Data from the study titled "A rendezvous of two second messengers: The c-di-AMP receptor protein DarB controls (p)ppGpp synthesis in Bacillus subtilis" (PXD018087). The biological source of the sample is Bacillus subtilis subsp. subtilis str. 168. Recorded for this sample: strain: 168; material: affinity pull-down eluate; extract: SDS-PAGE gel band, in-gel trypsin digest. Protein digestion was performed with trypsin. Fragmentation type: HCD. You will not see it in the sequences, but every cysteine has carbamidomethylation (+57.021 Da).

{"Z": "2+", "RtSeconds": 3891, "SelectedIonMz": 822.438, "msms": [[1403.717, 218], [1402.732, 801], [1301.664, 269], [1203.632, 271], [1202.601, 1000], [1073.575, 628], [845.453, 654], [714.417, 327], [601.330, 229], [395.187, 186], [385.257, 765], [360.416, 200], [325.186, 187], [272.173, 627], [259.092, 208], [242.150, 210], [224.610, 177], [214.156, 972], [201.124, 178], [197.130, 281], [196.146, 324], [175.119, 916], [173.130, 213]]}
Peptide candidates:
1. QITVEEVMLTDIPR (confident, 99%)
Share of listed intensity explained: 83%
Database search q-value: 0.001
Protein: Cyclic di-AMP receptor B (darB, O31698)
Residues: 83-96
Species: Bacillus subtilis
Neutral mass: 1642.861 Da
Specificity: one end was not made by the enzyme
Residues the ladder does not order: Q1-I2, E6-V7, T10-D11
Matched peaks:
175.12 → y1
272.17 → y2
385.26 → y3
601.33 → y5
714.42 → y6
845.45 → y7
1073.58 → y9
1202.60 → y10
1301.66 → y11
1402.73 → y12
242.15 → b2
325.19 → b3-H2O
214.16 → a2
173.13 → internal-TV-CO
201.12 → internal-TV
259.09 → internal-EE